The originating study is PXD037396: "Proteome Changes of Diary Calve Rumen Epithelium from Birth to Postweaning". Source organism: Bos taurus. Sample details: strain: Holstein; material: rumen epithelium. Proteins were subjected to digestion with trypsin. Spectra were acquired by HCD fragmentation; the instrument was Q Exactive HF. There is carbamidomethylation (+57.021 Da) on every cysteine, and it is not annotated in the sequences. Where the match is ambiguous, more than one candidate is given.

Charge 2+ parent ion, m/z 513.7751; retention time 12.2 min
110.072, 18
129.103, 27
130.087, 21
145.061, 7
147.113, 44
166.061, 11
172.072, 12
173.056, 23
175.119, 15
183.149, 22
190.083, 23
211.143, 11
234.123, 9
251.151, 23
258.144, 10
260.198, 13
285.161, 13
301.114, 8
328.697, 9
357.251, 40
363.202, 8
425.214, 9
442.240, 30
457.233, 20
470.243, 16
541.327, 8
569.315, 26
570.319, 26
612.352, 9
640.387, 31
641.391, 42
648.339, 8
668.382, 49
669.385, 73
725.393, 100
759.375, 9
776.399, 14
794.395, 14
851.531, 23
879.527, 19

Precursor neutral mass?
From (m/z − 1.00728) × 2 we get 1025.536 Da.

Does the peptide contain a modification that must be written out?
No.

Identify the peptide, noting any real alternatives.
- LHQLQMEK	99%

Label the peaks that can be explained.
110.072 [immonium H], 129.103 [y1-18], 130.087 [y1-17], 147.113 [y1], 251.151 [b2], 258.144 [y2-18], 457.233 [y7^2], 648.339 [y5], 759.375 [y6-17], 776.399 [y6]

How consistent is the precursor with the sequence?
The theoretical value, m/z 513.7737, yields a relative error of +2.8 ppm.

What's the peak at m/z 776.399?
m/z 776.399 represents y6, namely the last 6 residues (QLQMEK), charge 1+.

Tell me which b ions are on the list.
b2.